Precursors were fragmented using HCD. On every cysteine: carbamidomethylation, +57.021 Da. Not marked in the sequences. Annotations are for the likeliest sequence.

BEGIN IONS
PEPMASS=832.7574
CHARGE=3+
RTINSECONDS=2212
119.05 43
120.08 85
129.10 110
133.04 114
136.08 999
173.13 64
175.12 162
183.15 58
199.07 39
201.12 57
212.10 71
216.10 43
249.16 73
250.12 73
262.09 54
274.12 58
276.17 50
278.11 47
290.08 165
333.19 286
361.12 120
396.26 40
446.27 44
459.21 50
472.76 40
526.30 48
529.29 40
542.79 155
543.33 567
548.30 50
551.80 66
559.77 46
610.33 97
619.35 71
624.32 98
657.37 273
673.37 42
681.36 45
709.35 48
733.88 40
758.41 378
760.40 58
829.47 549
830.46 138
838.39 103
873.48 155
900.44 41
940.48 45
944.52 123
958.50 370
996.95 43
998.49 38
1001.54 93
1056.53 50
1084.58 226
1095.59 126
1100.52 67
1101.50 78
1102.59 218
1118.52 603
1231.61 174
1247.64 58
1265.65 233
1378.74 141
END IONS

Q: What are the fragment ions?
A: 175.12 y1, 276.17 y2, 333.19 y3, 446.27 y4, 543.33 y5, 657.37 y6, 758.41 y7, 958.50 y9, 1118.52 y10, 559.77 y10^2+, 1231.61 y11, 396.26 b4, 673.37 b6, 760.40 b7, 873.48 b8, 944.52 b9, 472.76 b9^2+, 1001.54 b10, 1102.59 b11, 551.80 b11^2+, 1265.65 b12, 1378.74 b13, 526.30 y5-NH3, 940.48 y9-H2O, 1100.52 y10-H2O, 1101.50 y10-NH3, 1084.58 b11-H2O, 542.79 b11-H2O^2+, 1247.64 b12-H2O, 624.32 b12-H2O^2+, 681.36 b13-NH3^2+, 173.13 SL-CO internal, 201.12 SL internal, 212.10 NP internal, 216.10 TN internal, 250.12 NY-CO internal, 262.09 CE-CO internal, 274.12 IC internal, 278.11 NY internal, 290.08 CE internal, 361.12 CEA internal, 133.04 immonium C(cam), 136.08 immonium Y

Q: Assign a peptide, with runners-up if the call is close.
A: KGPINYSLAGTYICEATNPIGTR (0.99)

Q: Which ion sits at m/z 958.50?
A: m/z 958.50 corresponds to y9, i.e. the last 9 residues (EATNPIGTR), charge 1+.

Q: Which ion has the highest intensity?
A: The ion observed at m/z 136.08 is immonium Y. It represents the immonium ion of tyrosine.

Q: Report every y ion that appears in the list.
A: y1, y2, y3, y4, y5, y6, y7, y9, y10 and y11.

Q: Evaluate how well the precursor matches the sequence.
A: Referenced to the computed m/z of 832.7566, the error is +1.0 ppm.